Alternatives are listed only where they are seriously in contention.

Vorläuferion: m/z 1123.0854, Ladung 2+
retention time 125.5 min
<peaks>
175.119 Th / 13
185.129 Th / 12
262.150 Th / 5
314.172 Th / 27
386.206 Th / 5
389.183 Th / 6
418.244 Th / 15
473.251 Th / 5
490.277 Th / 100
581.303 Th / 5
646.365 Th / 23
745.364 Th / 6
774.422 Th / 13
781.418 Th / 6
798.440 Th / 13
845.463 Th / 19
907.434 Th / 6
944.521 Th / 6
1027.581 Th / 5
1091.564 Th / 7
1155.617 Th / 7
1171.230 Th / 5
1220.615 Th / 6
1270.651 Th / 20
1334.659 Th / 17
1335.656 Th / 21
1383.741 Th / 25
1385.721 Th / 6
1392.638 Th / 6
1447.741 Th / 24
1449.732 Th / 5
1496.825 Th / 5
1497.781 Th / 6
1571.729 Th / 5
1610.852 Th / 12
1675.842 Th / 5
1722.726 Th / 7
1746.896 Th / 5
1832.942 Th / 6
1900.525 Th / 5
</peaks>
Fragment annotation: y1 (175.12), y4 (490.28), y6 (646.37), y7 (774.42), y8 (845.46), y9 (944.52), y10 (1091.56), y12 (1334.66), y13 (1447.74), y17 (1832.94), b2 (185.13), b3 (314.17), b8 (798.44), y4-NH3 (473.25), y12-CH4SO (1270.65), y13-CH4SO (1383.74), y14-CH4SO (1496.83), b8-NH3 (781.42), internal-SANI (386.21), y12 isotope (1335.66)
Call: LAEVSANIIDQM[Oxidation]VAQGVPFAR [0.99]
Modified residues: oxidation on M12 | Monoisotopic mass: 2244.1573 Da | Explained intensity: 74% | Cleavages seen: 12 of 20 | Protein: succinate dehydrogenase (sdhA, A0A150WD54) | Precursor neutral mass: 2244.156 Da

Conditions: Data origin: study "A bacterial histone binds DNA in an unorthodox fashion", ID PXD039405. The sample was digested using trypsin. MS2 fragmentation method: HCD.